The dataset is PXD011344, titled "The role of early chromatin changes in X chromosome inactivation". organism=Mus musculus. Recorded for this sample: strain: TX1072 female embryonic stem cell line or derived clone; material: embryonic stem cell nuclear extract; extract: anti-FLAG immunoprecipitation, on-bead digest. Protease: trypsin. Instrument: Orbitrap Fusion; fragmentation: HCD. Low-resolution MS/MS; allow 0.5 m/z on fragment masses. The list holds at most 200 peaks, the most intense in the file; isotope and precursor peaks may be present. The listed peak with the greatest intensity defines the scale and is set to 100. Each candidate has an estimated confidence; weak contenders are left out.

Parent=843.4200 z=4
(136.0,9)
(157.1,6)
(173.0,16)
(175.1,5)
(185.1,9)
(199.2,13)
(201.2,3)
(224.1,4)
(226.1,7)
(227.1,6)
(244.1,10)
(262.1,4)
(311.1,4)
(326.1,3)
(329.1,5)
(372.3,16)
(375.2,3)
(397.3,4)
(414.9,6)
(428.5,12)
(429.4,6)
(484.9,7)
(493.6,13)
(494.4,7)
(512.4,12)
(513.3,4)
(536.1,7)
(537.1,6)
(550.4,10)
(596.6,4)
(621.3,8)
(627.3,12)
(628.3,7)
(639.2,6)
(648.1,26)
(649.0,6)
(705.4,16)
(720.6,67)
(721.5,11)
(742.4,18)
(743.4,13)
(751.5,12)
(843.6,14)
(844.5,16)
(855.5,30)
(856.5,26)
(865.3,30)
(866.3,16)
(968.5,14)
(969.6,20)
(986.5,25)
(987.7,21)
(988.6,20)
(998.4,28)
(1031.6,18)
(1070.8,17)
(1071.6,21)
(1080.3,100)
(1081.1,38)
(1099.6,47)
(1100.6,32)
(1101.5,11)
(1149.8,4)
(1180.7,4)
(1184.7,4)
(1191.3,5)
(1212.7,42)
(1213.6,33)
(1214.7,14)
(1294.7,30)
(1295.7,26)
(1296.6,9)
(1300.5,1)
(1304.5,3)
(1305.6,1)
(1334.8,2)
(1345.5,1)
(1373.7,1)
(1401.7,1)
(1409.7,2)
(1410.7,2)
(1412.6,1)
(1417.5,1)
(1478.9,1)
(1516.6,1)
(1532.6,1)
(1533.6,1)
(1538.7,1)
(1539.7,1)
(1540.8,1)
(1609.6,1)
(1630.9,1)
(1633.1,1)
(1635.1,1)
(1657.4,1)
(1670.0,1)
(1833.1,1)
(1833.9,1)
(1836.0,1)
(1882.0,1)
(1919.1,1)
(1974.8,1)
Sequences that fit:
#1 DGAPVQHPLALLPSGSYEEDPQTILDDHLSR	0.99
Calculated mass: 3369.6477 Da; Mass error: +0.9 ppm; Intensity explained: 60%; Cleavages seen: 19 of 30; Protein: Axin-2 (Axin2, O88566); Measured neutral mass: 3369.651 Da; Order not shown by the fragments: D1-G2, P4-H7, P8-A10, S14-S16, Y17-E18, P21-T23
Ion assignments:
136.0 → imm. Y
157.1 → y(1)-H2O
173.0 → b(2)
175.1 → y(1)
226.1 → b(3)-H2O
244.1 → b(3)
262.1 → y(2)
375.2 → y(3)
428.5 → y(7)++
493.6 → b(10)++
512.4 → y(4)
513.3 → y(4) iso1
550.4 → b(11)++
627.3 → y(5)
648.1 → y(11)++
705.4 → b(7)
720.6 → y(19)+++
742.4 → y(6)
855.5 → y(7)
968.5 → y(8)
969.6 → b(10)-NH3
986.5 → b(10)
1031.6 → y(18)++
1071.6 → a(11) or y(19)-NH3++
1080.3 → y(19)++
1099.6 → b(11)
1100.6 → b(11) iso1
1180.7 → y(10)-NH3
1212.7 → b(12)
1213.6 → b(12) iso1
1294.7 → y(11)
1295.7 → y(11) iso1
1409.7 → y(12)
1410.7 → y(12) iso1
1538.7 → y(13)
1539.7 → y(13) iso1
1540.8 → b(16)